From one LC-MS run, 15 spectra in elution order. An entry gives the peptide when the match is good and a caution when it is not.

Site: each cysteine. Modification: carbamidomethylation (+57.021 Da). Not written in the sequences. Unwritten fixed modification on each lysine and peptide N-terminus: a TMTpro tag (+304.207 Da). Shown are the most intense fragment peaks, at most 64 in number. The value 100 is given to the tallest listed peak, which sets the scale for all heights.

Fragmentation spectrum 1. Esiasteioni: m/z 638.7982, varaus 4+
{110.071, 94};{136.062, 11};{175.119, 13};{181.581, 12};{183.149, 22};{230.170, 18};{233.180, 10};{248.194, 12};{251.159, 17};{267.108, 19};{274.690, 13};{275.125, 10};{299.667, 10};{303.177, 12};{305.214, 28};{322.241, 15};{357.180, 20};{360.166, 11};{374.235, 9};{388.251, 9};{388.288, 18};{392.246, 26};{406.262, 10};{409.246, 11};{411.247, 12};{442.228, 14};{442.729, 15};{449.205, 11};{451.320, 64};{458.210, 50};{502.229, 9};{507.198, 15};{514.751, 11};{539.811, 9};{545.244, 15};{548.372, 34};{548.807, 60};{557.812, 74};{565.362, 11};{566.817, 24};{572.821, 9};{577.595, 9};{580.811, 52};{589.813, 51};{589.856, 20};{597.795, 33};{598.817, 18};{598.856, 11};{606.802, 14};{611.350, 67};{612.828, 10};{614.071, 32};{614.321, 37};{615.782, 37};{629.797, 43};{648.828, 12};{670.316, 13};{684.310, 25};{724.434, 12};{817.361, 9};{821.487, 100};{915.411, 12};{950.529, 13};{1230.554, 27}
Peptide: SHS[Phospho]DSDLSDHHEPICK, probability 85% / S[Phospho]HSDSDLSDHHEPICK, probability 10%
The fragments leave the site open.
Peak labels (first sequence): 110.071 imm H, 267.108 internal HE, 275.125 internal HH, 299.667 b(3)-H3PO4(2+), 305.214 intact tag, 357.180 b(4)-H3PO4(2+), 392.246 b(1), 411.247 y(4)(2+), 451.320 y(1), 458.210 b(6)-H3PO4(2+), 507.198 b(6)(2+), 514.751 b(7)-H3PO4(2+), 611.350 y(2), 612.828 y(7)(2+), 615.782 b(9)-H3PO4(2+), 684.310 b(10)-H3PO4(2+), 724.434 y(3), 817.361 b(12)-H3PO4(2+), 821.487 y(4), 915.411 b(6)-H3PO4, 950.529 y(5), 1230.554 b(9)-H3PO4

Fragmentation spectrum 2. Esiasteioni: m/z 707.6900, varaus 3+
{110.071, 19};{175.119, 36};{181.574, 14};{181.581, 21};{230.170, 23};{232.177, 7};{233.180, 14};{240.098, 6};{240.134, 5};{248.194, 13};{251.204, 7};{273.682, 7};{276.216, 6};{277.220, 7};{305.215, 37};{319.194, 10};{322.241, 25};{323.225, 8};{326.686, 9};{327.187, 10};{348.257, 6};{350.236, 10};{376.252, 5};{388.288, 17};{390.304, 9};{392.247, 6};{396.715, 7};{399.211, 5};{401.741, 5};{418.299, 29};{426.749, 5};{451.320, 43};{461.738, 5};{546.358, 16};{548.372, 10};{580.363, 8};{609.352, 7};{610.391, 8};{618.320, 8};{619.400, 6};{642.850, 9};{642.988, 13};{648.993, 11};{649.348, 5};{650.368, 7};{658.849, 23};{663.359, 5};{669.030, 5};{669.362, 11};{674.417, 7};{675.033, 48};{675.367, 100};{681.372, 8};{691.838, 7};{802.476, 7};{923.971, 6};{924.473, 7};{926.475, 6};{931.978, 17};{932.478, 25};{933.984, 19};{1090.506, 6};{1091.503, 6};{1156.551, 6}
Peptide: IQQQLGEEAS[Phospho]PRSHR via the M+1 peak, probability 99%
Peak labels: 110.071 imm H, 175.119 y(1), 305.215 intact tag, 326.686 y(5)(2+), 327.187 y(5)(2+)+i, 390.304 a(1), 396.715 y(7)-H3PO4(2+), 399.211 y(3), 418.299 b(1), 546.358 b(2), 674.417 b(3), 802.476 b(4)

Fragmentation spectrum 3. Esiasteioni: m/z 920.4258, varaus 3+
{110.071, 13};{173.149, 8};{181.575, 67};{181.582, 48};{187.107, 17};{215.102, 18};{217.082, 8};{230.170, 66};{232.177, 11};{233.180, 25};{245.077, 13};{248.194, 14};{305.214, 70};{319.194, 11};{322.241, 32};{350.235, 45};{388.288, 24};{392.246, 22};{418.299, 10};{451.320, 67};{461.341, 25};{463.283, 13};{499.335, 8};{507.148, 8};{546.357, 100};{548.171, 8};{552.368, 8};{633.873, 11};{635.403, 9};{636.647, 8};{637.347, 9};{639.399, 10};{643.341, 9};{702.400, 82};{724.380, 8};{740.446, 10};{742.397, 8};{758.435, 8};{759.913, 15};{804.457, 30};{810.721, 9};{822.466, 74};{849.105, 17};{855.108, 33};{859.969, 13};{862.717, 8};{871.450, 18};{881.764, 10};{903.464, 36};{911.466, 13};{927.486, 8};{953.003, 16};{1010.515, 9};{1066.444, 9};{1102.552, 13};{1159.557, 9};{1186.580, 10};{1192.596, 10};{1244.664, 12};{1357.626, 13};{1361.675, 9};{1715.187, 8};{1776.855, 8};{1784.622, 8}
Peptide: SASSSS[Phospho]DAEGSS[Phospho]EDNKK via the M+1 peak, probability 30% / SASSSS[Phospho]DAEGS[Phospho]SEDNKK via the M+1 peak, probability 20% / SASSS[Phospho]S[Phospho]DAEGSSEDNKK via the M+1 peak, probability 5%
The fragments leave the site open.
Peak labels (first sequence): 305.214 intact tag, 392.246 b(1), 451.320 y(1), 463.283 b(2), 499.335 y(3)(2+), 637.347 b(4), 724.380 b(5)

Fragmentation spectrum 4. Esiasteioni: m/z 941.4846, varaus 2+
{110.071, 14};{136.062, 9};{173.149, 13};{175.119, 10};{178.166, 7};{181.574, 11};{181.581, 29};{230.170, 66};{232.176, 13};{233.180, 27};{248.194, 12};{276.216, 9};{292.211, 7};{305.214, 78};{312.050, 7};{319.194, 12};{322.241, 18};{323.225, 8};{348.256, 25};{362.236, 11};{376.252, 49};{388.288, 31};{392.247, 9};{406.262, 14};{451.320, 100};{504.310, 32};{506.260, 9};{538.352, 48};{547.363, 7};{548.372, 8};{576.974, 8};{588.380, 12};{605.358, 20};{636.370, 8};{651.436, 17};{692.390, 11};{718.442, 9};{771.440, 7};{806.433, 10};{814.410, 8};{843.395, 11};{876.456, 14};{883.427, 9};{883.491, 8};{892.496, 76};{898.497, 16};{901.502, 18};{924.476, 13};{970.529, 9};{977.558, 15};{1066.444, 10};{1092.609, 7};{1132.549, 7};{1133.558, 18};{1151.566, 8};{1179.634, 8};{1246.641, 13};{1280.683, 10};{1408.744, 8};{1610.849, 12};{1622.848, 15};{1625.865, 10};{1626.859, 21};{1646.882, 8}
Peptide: AQTSNS[Phospho]QEISK via the M+1 peak, probability 99%
Peak labels: 305.214 intact tag, 348.256 a(1), 376.252 b(1), 451.320 y(1), 504.310 b(2), 538.352 y(2), 605.358 b(3), 651.436 y(3), 692.390 b(4), 806.433 b(5), 977.558 y(6)-H3PO4, 1132.549 b(8)-H3PO4, 1133.558 b(8)-H3PO4+i

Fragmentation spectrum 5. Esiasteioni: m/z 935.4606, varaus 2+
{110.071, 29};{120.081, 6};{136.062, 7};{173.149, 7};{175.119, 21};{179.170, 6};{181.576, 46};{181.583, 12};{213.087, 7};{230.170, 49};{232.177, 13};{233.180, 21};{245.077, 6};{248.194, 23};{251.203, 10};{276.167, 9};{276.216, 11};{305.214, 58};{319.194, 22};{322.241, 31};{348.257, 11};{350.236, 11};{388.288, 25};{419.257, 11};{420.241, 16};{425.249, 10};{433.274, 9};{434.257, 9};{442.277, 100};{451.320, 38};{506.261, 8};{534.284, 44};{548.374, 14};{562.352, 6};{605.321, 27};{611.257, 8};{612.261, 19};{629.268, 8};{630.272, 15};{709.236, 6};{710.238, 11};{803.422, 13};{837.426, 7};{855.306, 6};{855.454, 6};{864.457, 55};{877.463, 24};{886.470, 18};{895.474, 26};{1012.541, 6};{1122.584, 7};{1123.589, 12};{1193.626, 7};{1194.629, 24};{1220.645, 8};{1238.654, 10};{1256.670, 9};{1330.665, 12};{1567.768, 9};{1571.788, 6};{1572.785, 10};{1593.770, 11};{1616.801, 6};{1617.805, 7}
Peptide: NDAPTPGTSTT[Phospho]PGLR via the M+1 peak, probability 35% / NDAPTPGTS[Phospho]TTPGLR via the M+1 peak, probability 15% / NDAPTPGT[Phospho]STTPGLR via the M+1 peak, probability 10% / NDAPTPGTST[Phospho]TPGLR via the M+1 peak, probability 5%
The fragments leave the site open.
Peak labels (first sequence): 175.119 y(1), 305.214 intact tag, 419.257 b(1), 425.249 y(4)-NH3, 442.277 y(4), 534.284 b(2), 605.321 b(3), 803.422 b(5)

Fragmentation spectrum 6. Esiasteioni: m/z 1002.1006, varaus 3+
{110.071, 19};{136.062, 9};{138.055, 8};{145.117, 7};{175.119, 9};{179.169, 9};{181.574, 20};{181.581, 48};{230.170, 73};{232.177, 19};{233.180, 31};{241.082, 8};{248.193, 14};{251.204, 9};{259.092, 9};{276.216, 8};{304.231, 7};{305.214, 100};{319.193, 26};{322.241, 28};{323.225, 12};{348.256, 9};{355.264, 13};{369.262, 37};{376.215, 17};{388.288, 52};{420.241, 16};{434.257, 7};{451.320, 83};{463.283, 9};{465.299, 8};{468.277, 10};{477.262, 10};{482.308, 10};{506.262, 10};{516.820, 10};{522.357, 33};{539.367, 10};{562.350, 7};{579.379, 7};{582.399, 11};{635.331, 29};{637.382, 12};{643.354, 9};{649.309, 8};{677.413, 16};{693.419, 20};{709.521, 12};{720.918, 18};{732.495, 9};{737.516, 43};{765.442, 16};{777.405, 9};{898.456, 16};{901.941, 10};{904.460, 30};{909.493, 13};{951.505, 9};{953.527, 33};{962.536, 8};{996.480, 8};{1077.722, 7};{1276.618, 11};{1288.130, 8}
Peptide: KPES[Phospho]S[Phospho]S[Phospho]DEEEESENQK, probability 98%
Peak labels: 305.214 intact tag, 369.262 b(1)(2+), 451.320 y(1), 482.308 b(3)(2+), 516.820 b(4)-H3PO4(2+), 562.350 y(2)-NH3, 579.379 y(2), 649.309 b(5)(2+), 693.419 y(3), 709.521 a(1), 737.516 b(1), 909.493 y(5)

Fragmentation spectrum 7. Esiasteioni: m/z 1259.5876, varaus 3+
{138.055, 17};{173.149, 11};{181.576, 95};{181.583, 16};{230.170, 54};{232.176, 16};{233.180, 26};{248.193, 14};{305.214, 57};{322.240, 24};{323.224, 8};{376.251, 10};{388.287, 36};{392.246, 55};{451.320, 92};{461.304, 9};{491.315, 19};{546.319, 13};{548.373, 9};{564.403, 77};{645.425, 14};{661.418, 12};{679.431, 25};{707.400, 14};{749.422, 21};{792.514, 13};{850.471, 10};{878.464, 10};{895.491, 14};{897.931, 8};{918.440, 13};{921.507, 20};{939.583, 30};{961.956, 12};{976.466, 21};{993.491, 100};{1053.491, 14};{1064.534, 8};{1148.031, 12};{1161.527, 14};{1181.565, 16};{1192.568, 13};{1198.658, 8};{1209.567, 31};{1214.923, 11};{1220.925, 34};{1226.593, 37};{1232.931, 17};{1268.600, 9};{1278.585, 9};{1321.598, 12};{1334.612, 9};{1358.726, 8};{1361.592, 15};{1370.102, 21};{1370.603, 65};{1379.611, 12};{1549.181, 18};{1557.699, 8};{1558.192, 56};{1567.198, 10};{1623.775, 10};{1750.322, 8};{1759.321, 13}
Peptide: SSGGREDSESPGTQRSNS[Phospho]SEASSGDFLDLK via the M+1 peak, probability 80% / SSGGREDSESPGTQRS[Phospho]NSSEASSGDFLDLK via the M+1 peak, probability 5% / SSGGREDSESPGTQRSNSS[Phospho]EASSGDFLDLK via the M+1 peak, probability 5%
The fragments leave the site open.
Peak labels (first sequence): 305.214 intact tag, 392.246 b(1), 451.320 y(1), 564.403 y(2), 661.418 y(3)-H2O, 679.431 y(3), 749.422 b(5), 792.514 y(4), 850.471 a(6), 878.464 b(6), 918.440 b(15)(2+), 939.583 y(5), 961.956 b(16)(2+), 976.466 b(7)-NH3, 993.491 b(7), 1053.491 b(18)-H3PO4(2+), 1161.527 b(20)-H3PO4(2+), 1181.565 a(9), 1198.658 y(8), 1209.567 b(9), 1226.593 parent-H3PO4(3+), 1278.585 b(10)-H2O, 1370.102 b(25)-H3PO4(2+), 1370.603 b(25)-H3PO4(2+)+i, 1549.181 b(27)(2+), 1557.699 b(28)-H3PO4(2+), 1558.192 b(28)-H3PO4(2+)+i

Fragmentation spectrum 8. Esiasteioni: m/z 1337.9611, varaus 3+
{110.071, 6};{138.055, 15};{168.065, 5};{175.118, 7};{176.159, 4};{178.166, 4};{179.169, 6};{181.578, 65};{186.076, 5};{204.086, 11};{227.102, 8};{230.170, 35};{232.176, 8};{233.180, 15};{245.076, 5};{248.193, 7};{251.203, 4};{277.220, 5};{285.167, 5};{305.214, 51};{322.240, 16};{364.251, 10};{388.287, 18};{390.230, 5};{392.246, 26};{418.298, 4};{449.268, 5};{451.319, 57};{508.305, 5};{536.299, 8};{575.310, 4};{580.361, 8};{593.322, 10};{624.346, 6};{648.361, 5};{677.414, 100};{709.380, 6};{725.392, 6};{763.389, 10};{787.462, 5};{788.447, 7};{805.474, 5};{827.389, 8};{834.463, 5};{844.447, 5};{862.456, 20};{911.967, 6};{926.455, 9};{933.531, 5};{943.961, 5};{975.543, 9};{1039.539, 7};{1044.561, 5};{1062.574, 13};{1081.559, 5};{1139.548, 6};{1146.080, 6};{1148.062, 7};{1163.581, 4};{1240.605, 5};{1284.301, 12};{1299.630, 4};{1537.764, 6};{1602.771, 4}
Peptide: SGSGM[Oxidation]SVIS[Phospho]SSSVDQRLPEEPSSEDEQQPEK via the M+1 peak, probability 20% / SGSGM[Oxidation]SVISS[Phospho]SSVDQRLPEEPSSEDEQQPEK via the M+1 peak, probability 20% / SGSGM[Oxidation]SVISSS[Phospho]SVDQRLPEEPSSEDEQQPEK via the M+1 peak, probability 15% / SGSGM[Oxidation]SVISSSSVDQRLPEEPSS[Phospho]EDEQQPEK via the M+1 peak, probability 15%
The fragments leave the site open.
Peak labels (first sequence): 305.214 intact tag, 364.251 a(1), 392.246 b(1), 449.268 b(2), 451.319 y(1), 508.305 a(3), 536.299 b(3), 575.310 b(4)-H2O, 580.361 y(2), 593.322 b(4), 677.414 y(3), 763.389 b(6)-CH4SO, 787.462 y(4)-H2O, 788.447 y(4)-NH3, 805.474 y(4), 827.389 b(6), 862.456 b(7)-CH4SO, 926.455 b(7), 933.531 y(5), 975.543 b(8)-CH4SO, 1039.539 b(8), 1044.561 y(6)-H2O, 1062.574 y(6)

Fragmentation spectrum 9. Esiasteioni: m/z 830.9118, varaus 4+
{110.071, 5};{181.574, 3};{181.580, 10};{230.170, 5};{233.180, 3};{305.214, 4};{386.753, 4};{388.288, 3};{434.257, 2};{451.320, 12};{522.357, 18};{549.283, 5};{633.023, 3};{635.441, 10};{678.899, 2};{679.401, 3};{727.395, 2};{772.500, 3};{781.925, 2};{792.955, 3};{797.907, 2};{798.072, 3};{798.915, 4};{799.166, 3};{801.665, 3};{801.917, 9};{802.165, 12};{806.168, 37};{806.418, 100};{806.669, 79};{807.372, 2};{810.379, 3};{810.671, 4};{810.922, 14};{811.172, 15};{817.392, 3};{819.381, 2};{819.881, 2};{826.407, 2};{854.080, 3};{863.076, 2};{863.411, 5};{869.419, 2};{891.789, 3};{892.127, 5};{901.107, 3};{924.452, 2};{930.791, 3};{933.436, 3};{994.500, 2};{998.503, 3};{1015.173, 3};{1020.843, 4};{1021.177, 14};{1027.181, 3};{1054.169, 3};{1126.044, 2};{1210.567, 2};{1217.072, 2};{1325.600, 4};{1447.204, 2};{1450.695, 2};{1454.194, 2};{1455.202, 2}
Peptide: EDSSSLASEDRSS[Phospho]VEREVAEHLAK via the M+1 peak, probability 55% / EDSSSLASEDRS[Phospho]SVEREVAEHLAK via the M+1 peak, probability 40%
The fragments leave the site open.
Peak labels (first sequence): 110.071 imm H, 305.214 intact tag, 386.753 y(4)(2+), 434.257 b(1), 451.320 y(1), 522.357 y(2), 549.283 b(2), 635.441 y(3), 678.899 y(9)(2+), 679.401 y(9)(2+)+i, 772.500 y(4), 792.955 y(11)(2+), 806.168 parent-H3PO4(4+), 806.418 parent-H3PO4(4+)+i, 806.669 parent-H3PO4(4+)+2i, 810.379 b(5), 819.381 b(13)-H3PO4(2+), 819.881 b(13)-H3PO4(2+)+i, 826.407 parent-NH3(4+), 924.452 y(22)(3+), 933.436 b(22)(3+), 994.500 b(7), 1210.567 b(9), 1325.600 b(10)

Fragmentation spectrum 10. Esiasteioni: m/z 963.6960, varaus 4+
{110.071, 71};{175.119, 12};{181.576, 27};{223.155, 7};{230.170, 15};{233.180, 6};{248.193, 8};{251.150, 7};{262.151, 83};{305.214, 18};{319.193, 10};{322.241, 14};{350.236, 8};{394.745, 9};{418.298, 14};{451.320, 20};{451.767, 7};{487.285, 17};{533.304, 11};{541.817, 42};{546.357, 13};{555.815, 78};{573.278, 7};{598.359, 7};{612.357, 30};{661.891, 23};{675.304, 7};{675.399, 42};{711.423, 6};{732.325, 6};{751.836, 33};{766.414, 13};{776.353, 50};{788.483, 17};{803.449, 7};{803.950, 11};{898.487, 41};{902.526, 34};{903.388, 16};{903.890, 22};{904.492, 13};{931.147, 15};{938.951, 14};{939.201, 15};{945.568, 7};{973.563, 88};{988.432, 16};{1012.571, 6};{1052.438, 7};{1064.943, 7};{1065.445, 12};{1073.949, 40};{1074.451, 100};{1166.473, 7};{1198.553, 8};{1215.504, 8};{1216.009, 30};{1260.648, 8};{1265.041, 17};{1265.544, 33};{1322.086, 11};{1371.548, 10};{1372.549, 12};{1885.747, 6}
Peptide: LQELNAHIVVS[Phospho]DPEDSTDCPRTPDTPNSDSR via the M+2 peak, probability 99%
Peak labels: 110.071 imm H, 175.119 y(1), 223.155 internal HI-CO, 251.150 internal HI, 262.151 y(2), 305.214 intact tag, 418.298 b(1), 546.357 b(2), 555.815 b(7)(2+), 612.357 b(8)(2+), 661.891 b(9)(2+), 675.304 y(6), 675.399 b(3), 711.423 b(10)(2+), 751.836 y(13)(2+), 776.353 y(7), 788.483 b(4), 803.449 b(12)-H3PO4(2+), 803.950 b(12)-H3PO4(2+)+i, 902.526 b(5), 903.388 y(16)(2+), 903.890 y(16)(2+)+i, 945.568 a(6), 973.563 b(6), 988.432 y(9), 1064.943 y(19)-H2O(2+), 1065.445 y(19)-NH3(2+), 1073.949 y(19)(2+), 1074.451 y(19)(2+)+i, 1215.504 y(22)-H3PO4(2+), 1216.009 y(22)-H3PO4(2+)+i, 1265.041 y(23)-H3PO4(2+), 1265.544 y(23)-H3PO4(2+)+i

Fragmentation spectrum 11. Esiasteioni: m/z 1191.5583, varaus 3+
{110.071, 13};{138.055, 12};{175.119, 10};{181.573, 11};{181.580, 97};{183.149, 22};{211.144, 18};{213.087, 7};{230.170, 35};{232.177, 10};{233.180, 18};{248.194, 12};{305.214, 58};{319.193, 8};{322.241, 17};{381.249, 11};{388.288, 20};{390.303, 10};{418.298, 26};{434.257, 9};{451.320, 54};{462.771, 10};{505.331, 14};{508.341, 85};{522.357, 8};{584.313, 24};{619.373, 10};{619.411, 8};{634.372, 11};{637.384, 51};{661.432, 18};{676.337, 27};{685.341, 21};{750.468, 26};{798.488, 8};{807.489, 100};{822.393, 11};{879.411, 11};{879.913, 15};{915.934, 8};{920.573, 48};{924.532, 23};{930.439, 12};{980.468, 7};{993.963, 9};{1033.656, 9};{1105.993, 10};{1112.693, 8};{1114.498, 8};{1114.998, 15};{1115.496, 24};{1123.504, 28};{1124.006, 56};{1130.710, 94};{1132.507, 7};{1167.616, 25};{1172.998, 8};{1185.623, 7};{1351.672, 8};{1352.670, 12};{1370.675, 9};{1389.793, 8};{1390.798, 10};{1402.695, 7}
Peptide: LSRHGS[Phospho]GADSDY[Phospho]ENTQSGDPLLGLEGK via the M+1 peak, probability 65% / LSRHGS[Phospho]GADSDYENT[Phospho]QSGDPLLGLEGK via the M+1 peak, probability 30%
The fragments leave the site open.
Peak labels (first sequence): 110.071 imm H, 183.149 internal PL-CO, 211.144 internal PL, 213.087 internal DP, 305.214 intact tag, 319.193 y(3)(2+), 381.249 internal PLLG, 390.303 a(1), 418.298 b(1), 451.320 y(1), 462.771 b(6)-H3PO4(2+), 505.331 b(2), 508.341 y(2), 584.313 b(9)-H3PO4(2+), 619.373 y(3)-H2O, 637.384 y(3), 661.432 b(3), 685.341 b(11)-H3PO4(2+), 750.468 y(4), 798.488 b(4), 807.489 y(5), 920.573 y(6), 924.532 b(6)-H3PO4, 1033.656 y(7), 1112.693 y(8)-H2O, 1130.710 y(8), 1167.616 b(9)-H3PO4, 1389.793 y(11), 1390.798 y(11)+i

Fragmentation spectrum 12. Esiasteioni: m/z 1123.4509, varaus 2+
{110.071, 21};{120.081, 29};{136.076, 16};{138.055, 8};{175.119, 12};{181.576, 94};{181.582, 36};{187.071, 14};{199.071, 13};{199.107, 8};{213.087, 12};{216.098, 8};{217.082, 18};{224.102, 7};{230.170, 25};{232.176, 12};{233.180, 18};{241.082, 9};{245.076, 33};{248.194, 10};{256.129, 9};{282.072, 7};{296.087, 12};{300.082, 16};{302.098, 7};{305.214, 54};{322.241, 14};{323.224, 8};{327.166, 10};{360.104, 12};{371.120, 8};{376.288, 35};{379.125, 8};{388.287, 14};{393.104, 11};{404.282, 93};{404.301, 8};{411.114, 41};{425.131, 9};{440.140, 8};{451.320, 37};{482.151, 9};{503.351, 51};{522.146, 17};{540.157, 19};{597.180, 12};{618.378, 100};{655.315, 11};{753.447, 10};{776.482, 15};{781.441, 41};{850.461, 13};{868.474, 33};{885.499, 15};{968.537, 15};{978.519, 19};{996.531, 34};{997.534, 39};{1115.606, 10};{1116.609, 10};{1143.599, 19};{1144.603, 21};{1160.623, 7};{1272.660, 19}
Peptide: VVDYSQFQES[Phospho]DDADED, probability 85%
Peak labels: 120.081 imm F, 136.076 imm Y, 245.076 y(2)-H2O, 302.098 internal DDA, 305.214 intact tag, 360.104 y(3)-H2O, 376.288 a(1), 404.282 b(1), 503.351 b(2), 618.378 b(3), 753.447 a(4), 781.441 b(4), 850.461 b(5)-H2O, 868.474 b(5), 968.537 a(6), 978.519 b(6)-H2O, 996.531 b(6), 997.534 b(6)+i, 1115.606 a(7), 1116.609 a(7)+i, 1143.599 b(7), 1144.603 b(7)+i

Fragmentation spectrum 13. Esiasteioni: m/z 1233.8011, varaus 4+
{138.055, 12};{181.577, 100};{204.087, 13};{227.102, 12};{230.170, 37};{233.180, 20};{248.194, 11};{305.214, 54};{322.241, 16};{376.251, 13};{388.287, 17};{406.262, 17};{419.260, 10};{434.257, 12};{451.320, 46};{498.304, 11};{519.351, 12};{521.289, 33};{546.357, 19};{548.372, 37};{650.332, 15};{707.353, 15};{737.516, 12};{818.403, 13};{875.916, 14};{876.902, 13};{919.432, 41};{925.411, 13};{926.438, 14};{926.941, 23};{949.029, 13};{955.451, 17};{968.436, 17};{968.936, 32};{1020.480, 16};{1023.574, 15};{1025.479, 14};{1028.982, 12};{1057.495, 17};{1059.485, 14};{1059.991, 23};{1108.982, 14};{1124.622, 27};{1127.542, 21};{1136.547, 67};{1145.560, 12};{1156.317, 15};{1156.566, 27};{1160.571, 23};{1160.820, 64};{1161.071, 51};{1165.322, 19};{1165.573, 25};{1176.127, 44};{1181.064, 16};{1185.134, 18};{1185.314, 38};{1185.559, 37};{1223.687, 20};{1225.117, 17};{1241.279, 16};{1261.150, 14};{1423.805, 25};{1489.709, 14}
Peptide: TDEGPDTPSYNRDNS[Phospho]IS[Phospho]PES[Phospho]DVDTASTISLVTGETERK, probability 55% / TDEGPDTPSYNRDNS[Phospho]IS[Phospho]PESDVDTAS[Phospho]TISLVTGETERK, probability 10% / TDEGPDTPS[Phospho]YNRDNSIS[Phospho]PES[Phospho]DVDTASTISLVTGETERK, probability 10% / TDEGPDTPSYNRDNS[Phospho]IS[Phospho]PESDVDT[Phospho]ASTISLVTGETERK, probability 5%
The fragments leave the site open.
Peak labels (first sequence): 305.214 intact tag, 406.262 b(1), 419.260 y(4)(2+), 451.320 y(1), 521.289 b(2), 650.332 b(3), 707.353 b(4), 876.902 b(13)(2+), 919.432 b(6), 925.411 b(14)-NH3(2+), 949.029 y(15)(2+), 968.436 b(15)-H3PO4(2+), 968.936 b(15)-H3PO4(2+)+i, 1020.480 b(7), 1023.574 y(6), 1124.622 y(7), 1223.687 y(8), 1261.150 y(21)-H3PO4(2+), 1423.805 y(10)

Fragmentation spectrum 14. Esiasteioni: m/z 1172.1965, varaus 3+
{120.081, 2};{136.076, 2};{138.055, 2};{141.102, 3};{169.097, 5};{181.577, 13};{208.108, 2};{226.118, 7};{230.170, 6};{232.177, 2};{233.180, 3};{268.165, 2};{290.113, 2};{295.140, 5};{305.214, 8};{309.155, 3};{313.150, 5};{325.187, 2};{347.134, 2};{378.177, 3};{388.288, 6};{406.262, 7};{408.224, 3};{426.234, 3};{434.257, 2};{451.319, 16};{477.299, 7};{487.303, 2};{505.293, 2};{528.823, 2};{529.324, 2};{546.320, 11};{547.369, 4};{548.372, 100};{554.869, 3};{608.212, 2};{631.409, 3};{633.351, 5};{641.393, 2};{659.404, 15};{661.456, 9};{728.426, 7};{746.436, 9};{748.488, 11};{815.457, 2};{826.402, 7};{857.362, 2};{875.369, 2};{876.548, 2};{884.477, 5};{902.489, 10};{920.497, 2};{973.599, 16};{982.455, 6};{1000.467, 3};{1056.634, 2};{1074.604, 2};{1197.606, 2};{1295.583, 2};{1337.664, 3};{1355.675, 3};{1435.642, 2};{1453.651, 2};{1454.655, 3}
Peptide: TAS[Phospho]ISSS[Phospho]PSEGTPAVGSYGCT[Phospho]PQSLPK, probability 60% / TAS[Phospho]ISS[Phospho]SPSEGTPAVGSYGCT[Phospho]PQSLPK, probability 15% / TAS[Phospho]ISSS[Phospho]PSEGT[Phospho]PAVGSYGCTPQSLPK, probability 5%
The fragments leave the site open.
Peak labels (first sequence): 136.076 imm Y, 141.102 internal PA-CO, 169.097 internal PA, 226.118 internal PQ, 268.165 internal PAV, 295.140 internal PQS-H2O, 305.214 intact tag, 313.150 internal PQS, 325.187 internal PAVG, 406.262 b(1), 426.234 internal PQSL, 451.319 y(1), 477.299 b(2), 487.303 y(6)(2+), 528.823 y(7)-H3PO4(2+), 529.324 y(7)-H3PO4(2+)+i, 546.320 b(3)-H3PO4, 548.372 y(2), 659.404 b(4)-H3PO4, 661.456 y(3), 746.436 b(5)-H3PO4, 748.488 y(4), 826.402 b(5)-H2O, 876.548 y(5), 973.599 y(6), 1000.467 b(7)-H3PO4, 1056.634 y(7)-H3PO4

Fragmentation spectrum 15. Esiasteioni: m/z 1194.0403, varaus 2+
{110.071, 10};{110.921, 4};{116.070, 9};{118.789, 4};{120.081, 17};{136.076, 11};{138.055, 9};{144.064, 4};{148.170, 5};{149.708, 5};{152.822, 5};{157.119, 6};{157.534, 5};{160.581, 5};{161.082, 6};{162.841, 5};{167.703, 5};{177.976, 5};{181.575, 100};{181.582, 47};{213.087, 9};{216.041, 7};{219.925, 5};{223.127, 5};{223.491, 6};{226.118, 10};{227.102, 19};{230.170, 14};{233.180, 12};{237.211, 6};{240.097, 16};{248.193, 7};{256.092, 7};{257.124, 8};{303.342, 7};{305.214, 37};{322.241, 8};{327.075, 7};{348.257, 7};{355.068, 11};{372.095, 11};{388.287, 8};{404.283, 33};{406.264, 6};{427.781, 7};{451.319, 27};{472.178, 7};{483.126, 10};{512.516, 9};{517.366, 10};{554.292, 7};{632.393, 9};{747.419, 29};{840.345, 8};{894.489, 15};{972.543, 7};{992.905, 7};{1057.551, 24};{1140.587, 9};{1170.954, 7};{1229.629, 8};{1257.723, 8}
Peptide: VLDDFYTAT[Phospho]EGQYQQQP, probability 65% / VLDDFYTATEGQY[Phospho]QQQP, probability 20% / VLDDFYT[Phospho]ATEGQYQQQP, probability 10%
The fragments leave the site open.
Peak labels (first sequence): 116.070 y(1), 120.081 imm F, 136.076 imm Y, 226.118 y(2)-H2O, 227.102 y(2)-NH3, 305.214 intact tag, 404.283 b(1), 517.366 b(2), 632.393 b(3), 747.419 b(4), 894.489 b(5), 1057.551 b(6), 1140.587 b(7)-H2O, 1229.629 b(8)

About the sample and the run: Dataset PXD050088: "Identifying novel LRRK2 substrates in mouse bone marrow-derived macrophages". Taxon: Mus musculus. The study asks how the Parkinson's disease-linked LRRK2 G2019S variant, and a kinase-dead D1994A mutant, change LRRK2 substrate phosphorylation in mouse bone marrow-derived macrophages after lysosomal damage. Wild-type and mutant macrophages, untreated or treated with LLOMe, were compared by TMTpro 16-plex proteomics and phosphoproteomics with four replicates per condition. Sample conditions: material: bone marrow-derived macrophages. Cleavage enzyme: trypsin. Fragmentation: HCD; instrument: Orbitrap Eclipse.